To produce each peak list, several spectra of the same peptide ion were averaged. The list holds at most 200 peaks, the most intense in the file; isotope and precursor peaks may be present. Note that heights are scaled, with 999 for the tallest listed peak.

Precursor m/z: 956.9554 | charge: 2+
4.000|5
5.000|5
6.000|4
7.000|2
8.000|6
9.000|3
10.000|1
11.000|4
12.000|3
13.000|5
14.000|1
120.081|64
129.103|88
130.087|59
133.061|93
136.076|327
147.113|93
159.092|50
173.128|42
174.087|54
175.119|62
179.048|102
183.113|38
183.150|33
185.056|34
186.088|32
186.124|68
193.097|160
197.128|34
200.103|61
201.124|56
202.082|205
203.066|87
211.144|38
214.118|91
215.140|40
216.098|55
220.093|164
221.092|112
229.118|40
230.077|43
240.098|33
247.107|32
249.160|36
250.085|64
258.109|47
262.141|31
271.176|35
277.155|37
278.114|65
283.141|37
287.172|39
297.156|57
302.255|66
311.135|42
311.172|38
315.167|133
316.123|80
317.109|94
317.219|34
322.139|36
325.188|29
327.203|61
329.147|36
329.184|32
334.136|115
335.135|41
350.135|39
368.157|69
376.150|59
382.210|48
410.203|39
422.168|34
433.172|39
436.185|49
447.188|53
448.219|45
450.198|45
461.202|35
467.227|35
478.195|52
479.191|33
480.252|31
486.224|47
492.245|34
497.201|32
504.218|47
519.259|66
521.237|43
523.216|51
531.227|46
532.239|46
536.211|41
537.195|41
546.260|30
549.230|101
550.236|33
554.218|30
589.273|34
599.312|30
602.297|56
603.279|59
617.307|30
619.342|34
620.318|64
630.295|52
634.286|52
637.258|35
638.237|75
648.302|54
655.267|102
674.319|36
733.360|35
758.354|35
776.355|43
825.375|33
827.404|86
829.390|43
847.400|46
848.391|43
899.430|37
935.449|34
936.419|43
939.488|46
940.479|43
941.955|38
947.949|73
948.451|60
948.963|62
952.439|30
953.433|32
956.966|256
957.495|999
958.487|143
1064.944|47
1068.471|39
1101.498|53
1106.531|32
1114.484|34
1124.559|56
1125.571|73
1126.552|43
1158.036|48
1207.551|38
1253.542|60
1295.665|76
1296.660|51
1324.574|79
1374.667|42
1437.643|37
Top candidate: GYEGAAVGAALGAGITGYNSN
ID confidence: high
Modified residues: none
Formula: C82H125N23O30
Calculated monoisotopic mass: 1911.8963 Da
Source protein: TraT complement resistance protein (traT, P13979)
Position in protein: 117-137
Protein's organism: Escherichia coli
Identified fragments: 136.076 = immonium Y, 956.966 = precursor++, 202.082 = y2-H2O, 220.093 = y2, 193.097 = a2, 334.136 = y3, 221.092 = b2, 655.267 = y6, 549.230 = b6, 317.109 = y3-NH3, 133.061 = y1, 203.066 = y2-NH3, 316.123 = y3-H2O, 638.237 = y6-NH3, 947.949 = precursor-H2O++, 948.963 = precursor-H2O++ 13C2, 200.103 = internal GAA, 948.451 = precursor-H2O++ 13C, 648.302 = b7, 478.195 = b5, 630.295 = b7-H2O, 436.185 = internal TGYN, 258.109 = internal EGA, 531.227 = b6-H2O, 847.400 = b10, 450.198 = a5, 936.419 = y10-NH3, 829.390 = b10-H2O, 776.355 = b9, 848.391 = b10 13C, 521.237 = a6, 537.195 = y5-NH3, 536.211 = y5-H2O, 335.135 = internal GYN, 350.135 = b3, 322.139 = a3, 329.147 = internal EGAA, 758.354 = b9-H2O, 637.258 = y6-H2O, 422.168 = internal GYNS, 825.375 = y8, 240.098 = internal EGA-H2O, 479.191 = y4-H2O, 550.236 = b6 13C, 497.201 = y4, 329.184 = internal GITG, 953.433 = y10, 186.088 = internal GAG, 554.218 = y5

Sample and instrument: Material from Escherichia coli was analysed. The technique used to fragment the peptides was HCD.